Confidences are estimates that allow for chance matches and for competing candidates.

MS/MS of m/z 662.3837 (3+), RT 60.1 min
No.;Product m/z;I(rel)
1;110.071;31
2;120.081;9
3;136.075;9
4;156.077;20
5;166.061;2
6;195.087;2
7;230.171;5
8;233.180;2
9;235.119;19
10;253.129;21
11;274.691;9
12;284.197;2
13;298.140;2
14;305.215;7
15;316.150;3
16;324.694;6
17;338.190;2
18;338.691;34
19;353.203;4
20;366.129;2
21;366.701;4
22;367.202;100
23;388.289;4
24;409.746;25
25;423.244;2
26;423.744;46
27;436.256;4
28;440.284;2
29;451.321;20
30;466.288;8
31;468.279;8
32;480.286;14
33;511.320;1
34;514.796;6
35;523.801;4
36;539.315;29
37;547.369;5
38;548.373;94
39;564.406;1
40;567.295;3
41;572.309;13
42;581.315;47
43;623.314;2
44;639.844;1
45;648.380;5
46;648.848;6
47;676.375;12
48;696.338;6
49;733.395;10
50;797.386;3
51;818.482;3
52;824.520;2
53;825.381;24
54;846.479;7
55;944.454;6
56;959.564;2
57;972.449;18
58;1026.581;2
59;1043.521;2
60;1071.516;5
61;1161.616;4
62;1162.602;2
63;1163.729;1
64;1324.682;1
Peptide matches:
* [TMTpro]-YAHGLISDYIPK[TMTpro] [99%]
Modifications: a TMTpro tag on the N-terminus and a TMTpro tag on K12
Calculated monoisotopic mass: 1984.1279 Da
Share of listed intensity explained: 71%
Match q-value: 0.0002
Species: Homo sapiens
Residues the ladder does not order: none
Ion assignments: 451.321 y1 +K[TMTpro] | 548.373 y2 +P | 274.691 y2²⁺ | 824.520 y4 +YI | 1026.581 y6 +SD | 468.279 b1 +[TMTpro]-Y | 539.315 b2 +A | 676.375 b3 +H | 338.691 b3²⁺ | 733.395 b4 +G | 367.202 b4²⁺ | 846.479 b5 +L | 423.744 b5²⁺ | 959.564 b6 +I | 480.286 b6²⁺ | 523.801 b7²⁺ +S | 1161.616 b8 +D | 581.315 b8²⁺ | 1324.682 b9 +Y | 514.796 b7-H2O²⁺ | 572.309 b8-H2O²⁺ | 440.284 a1 | 511.320 a2 | 648.380 a3 | 818.482 a5 | 195.087 int(HG) | 284.197 int(GLI) | 298.140 int(ISD-H2O) | 316.150 int(ISD) | 366.129 int(SDY) | 110.071 immonium H | 136.075 immonium Y | 305.215 tag ion

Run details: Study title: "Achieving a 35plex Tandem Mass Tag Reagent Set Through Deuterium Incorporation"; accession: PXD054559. Sample species: Homo sapiens. The sample: material: cells. The proteins underwent trypsin digestion. Fragmentation used: HCD.